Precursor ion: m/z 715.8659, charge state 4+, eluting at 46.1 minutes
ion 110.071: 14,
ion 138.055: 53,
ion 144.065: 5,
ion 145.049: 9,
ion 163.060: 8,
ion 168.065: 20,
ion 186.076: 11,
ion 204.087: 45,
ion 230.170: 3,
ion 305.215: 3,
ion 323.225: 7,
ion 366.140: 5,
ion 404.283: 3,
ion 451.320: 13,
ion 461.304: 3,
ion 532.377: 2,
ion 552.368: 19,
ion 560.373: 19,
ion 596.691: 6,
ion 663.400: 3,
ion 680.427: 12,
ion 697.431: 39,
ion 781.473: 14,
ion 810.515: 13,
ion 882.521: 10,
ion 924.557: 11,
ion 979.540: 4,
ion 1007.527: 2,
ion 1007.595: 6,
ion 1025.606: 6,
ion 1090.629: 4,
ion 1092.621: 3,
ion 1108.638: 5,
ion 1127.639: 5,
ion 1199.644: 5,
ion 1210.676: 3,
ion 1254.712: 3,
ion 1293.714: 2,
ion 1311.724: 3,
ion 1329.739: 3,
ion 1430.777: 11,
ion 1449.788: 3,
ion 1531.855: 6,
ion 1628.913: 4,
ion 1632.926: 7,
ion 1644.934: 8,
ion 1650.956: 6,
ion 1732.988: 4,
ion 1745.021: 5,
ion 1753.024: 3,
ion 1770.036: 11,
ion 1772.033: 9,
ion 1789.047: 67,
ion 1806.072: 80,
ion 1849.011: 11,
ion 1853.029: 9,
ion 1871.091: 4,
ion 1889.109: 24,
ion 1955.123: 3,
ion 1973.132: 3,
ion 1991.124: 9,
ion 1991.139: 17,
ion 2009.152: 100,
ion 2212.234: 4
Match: [TMTpro]-VGVHIN[Glycan:HexNAc2Hex4]TTQTK[TMTpro] (confidence 0.90)
Calculated monoisotopic mass: 2859.4357 Da
Precursor error: -0.4 ppm
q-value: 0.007
Protein match: Contactin associated protein 2 (Cntnap2, A0A8I6GH02)
Position in protein: 431-441
Neutral mass: 2859.434 Da
Order not shown by the fragments: none
Fragment matches:
ion 110.071: 14 [imm. H],
ion 138.055: 53 [oxonium HexNAc fragment],
ion 144.065: 5 [oxonium HexNAc fragment],
ion 145.049: 9 [?],
ion 163.060: 8 [?],
ion 168.065: 20 [oxonium HexNAc-2H2O],
ion 186.076: 11 [oxonium HexNAc-H2O],
ion 204.087: 45 [oxonium HexNAc],
ion 230.170: 3 [?],
ion 305.215: 3 [whole tag],
ion 323.225: 7 [?],
ion 366.140: 5 [oxonium HexHexNAc],
ion 404.283: 3 [b(1)],
ion 451.320: 13 [y(1)],
ion 461.304: 3 [b(2)],
ion 532.377: 2 [a(3)],
ion 552.368: 19 [y(2)],
ion 560.373: 19 [b(3)],
ion 596.691: 6 [?],
ion 663.400: 3 [y(3)-NH3],
ion 680.427: 12 [y(3)],
ion 697.431: 39 [b(4)],
ion 781.473: 14 [y(4)],
ion 810.515: 13 [b(5)],
ion 882.521: 10 [y(5)],
ion 924.557: 11 [b(6)],
ion 979.540: 4 [y(6)-NH3],
ion 1007.527: 2 [?],
ion 1007.595: 6 [b(7)-H2O],
ion 1025.606: 6 [b(7)],
ion 1090.629: 4 [?],
ion 1092.621: 3 [y(7)-NH3],
ion 1108.638: 5 [b(8)-H2O],
ion 1127.639: 5 [?],
ion 1199.644: 5 [?],
ion 1210.676: 3 [?],
ion 1254.712: 3 [b(9)],
ion 1293.714: 2 [?],
ion 1311.724: 3 [?],
ion 1329.739: 3 [?],
ion 1430.777: 11 [?],
ion 1449.788: 3 [?],
ion 1531.855: 6 [?],
ion 1628.913: 4 [?],
ion 1632.926: 7 [?],
ion 1644.934: 8 [?],
ion 1650.956: 6 [?],
ion 1732.988: 4 [?],
ion 1745.021: 5 [?],
ion 1753.024: 3 [?],
ion 1770.036: 11 [?],
ion 1772.033: 9 [?],
ion 1789.047: 67 [?],
ion 1806.072: 80 [Y0],
ion 1849.011: 11 [?],
ion 1853.029: 9 [?],
ion 1871.091: 4 [?],
ion 1889.109: 24 [?],
ion 1955.123: 3 [?],
ion 1973.132: 3 [?],
ion 1991.124: 9 [?],
ion 1991.139: 17 [?],
ion 2009.152: 100 [Y1],
ion 2212.234: 4 [Y2]

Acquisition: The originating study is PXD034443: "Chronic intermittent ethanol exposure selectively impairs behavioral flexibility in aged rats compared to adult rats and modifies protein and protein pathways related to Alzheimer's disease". Biological source: Rattus norvegicus. Recorded for this sample: material: hippocampus; time: young adult (8 weeks old at start); tmt mix: ethanol gavage and water gavage rats; fraction: 7. Proteolysis was carried out with trypsin. Instrument of acquisition: Q Exactive HF.